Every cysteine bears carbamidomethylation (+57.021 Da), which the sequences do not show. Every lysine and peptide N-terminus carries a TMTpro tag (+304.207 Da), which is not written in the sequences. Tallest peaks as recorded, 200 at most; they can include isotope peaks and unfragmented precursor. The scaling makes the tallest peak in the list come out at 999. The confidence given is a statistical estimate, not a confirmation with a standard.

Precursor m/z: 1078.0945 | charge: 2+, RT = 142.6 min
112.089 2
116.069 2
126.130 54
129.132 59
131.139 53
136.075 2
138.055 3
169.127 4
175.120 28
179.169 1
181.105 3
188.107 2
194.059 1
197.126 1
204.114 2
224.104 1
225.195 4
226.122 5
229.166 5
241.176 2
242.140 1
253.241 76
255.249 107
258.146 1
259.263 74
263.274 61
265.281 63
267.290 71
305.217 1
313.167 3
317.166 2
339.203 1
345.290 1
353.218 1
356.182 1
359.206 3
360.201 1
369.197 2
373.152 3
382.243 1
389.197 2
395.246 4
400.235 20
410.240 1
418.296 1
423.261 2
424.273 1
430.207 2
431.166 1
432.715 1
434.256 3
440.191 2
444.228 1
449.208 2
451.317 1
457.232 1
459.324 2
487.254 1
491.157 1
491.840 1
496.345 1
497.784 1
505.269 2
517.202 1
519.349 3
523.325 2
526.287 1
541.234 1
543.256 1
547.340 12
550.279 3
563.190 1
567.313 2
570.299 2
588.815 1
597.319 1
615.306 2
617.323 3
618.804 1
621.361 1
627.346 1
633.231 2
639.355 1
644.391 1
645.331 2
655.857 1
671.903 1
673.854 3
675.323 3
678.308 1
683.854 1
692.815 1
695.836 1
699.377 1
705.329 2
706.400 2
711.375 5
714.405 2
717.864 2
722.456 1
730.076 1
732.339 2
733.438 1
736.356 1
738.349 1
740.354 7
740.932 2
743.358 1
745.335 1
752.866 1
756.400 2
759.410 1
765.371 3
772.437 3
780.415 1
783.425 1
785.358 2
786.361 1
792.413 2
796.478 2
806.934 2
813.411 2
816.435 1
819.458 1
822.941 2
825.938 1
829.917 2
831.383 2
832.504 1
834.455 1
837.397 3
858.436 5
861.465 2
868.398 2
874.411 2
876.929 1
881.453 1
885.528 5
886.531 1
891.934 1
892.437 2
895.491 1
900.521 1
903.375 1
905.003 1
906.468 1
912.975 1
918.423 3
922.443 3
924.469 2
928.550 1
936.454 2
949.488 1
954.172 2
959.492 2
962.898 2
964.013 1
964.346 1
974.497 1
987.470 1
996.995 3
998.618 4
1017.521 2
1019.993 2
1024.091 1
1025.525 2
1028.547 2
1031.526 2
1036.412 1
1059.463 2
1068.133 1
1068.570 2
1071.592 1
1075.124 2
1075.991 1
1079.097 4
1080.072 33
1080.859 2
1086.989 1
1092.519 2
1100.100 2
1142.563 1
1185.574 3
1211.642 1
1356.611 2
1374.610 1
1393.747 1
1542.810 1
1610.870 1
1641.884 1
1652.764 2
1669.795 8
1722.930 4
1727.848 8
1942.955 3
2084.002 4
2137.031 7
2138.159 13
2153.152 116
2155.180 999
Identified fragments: [(126.130, "reporter ion"), (129.132, "reporter ion"), (131.139, "reporter ion"), (175.120, "y1"), (305.217, "whole tag"), (400.235, "y3"), (434.256, "b1"), (519.349, "a2"), (547.340, "b2"), (644.391, "b3"), (683.854, "y12-NH3²⁺"), (711.375, "y6"), (756.400, "y13²⁺"), (772.437, "b4"), (858.436, "y7"), (861.465, "y15²⁺"), (885.528, "b5"), (886.531, "b5 iso1"), (998.618, "b6"), (1025.525, "y9-H2O"), (2155.180, "p")]
ID: ELPQLINANFPVDPQR
Confidence: possible
Precursor neutral mass: 2154.174 Da

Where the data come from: Source species: Cricetulus griseus. Sample conditions: run type: fraction series; strain: CHO-K1 GS; material: cells; extract: tryptic peptides, high pH reversed-phase fraction; fraction: fraction 3. The protease used was trypsin. Spectrometer: timsTOF Pro.